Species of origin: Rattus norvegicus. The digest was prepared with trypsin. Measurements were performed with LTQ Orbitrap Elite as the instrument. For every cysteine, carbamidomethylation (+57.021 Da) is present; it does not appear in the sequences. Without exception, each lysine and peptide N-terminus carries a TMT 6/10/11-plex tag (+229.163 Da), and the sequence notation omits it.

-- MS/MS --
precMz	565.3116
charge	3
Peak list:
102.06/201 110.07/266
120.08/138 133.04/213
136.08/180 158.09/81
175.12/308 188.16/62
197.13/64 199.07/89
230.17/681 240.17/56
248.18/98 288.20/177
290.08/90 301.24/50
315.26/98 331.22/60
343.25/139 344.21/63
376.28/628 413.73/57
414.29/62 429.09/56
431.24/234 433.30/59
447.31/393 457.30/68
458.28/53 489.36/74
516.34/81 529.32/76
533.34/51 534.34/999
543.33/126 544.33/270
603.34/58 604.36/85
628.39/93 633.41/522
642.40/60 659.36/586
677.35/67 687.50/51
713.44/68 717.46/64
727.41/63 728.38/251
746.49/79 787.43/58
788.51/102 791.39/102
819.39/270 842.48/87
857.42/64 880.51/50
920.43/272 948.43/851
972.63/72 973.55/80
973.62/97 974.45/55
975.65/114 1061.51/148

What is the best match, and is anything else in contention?
NSLDCEIVSAK - secure

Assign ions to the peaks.
102.06 (Imm-E), 133.04 (Imm-C(cam)), 230.17 (tag ion), 290.08 (internal-CE), 344.21 (b1), 376.28 (y1), 431.24 (b2), 447.31 (y2), 516.34 (a3), 534.34 (y3), 544.33 (b3), 633.41 (y4), 659.36 (b4), 746.49 (y5), 791.39 (a5), 819.39 (b5), 920.43 (a6), 948.43 (b6), 1061.51 (b7)

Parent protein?
Adenylyl cyclase-associated protein 1 (Cap1, Q08163), residues 422 to 432.

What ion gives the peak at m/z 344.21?
At m/z 344.21 the ion is b1, which denotes the first residue (N), charge 1+.

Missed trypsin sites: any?
No missed cleavages.

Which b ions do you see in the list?
b1, b2, b3, b4, b5, b6 and b7.